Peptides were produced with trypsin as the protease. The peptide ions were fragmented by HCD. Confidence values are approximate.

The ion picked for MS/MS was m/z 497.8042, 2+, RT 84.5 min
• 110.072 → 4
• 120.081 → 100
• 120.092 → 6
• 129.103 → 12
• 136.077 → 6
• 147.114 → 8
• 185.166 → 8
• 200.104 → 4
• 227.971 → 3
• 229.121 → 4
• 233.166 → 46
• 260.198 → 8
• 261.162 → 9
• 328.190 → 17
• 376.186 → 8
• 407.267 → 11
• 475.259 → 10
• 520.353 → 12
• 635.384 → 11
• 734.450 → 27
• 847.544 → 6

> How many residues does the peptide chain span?
It contains 8 residues.

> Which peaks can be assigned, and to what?
147.114 [y1 +K], 260.198 [y2 +L], 407.267 [y3 +F], 520.353 [y4 +I], 635.384 [y5 +D], 734.450 [y6 +V], 847.544 [y7 +L], 261.162 [b2 +FL], 475.259 [b4 +VD], 129.103 [y1-H2O], 233.166 [a2], 229.121 [internal DI], 328.190 [internal LVD], 120.081 [imm(F)]

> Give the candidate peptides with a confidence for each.
FLVDIFLK
ID confidence: 0.99

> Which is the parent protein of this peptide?
Mitochondrial Rho GTPase 1 (GEM1, P39722), residues 334 to 341.

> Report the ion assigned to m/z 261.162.
That's b2 at m/z 261.162, in other words the first 2 residues (FL), charge 1+.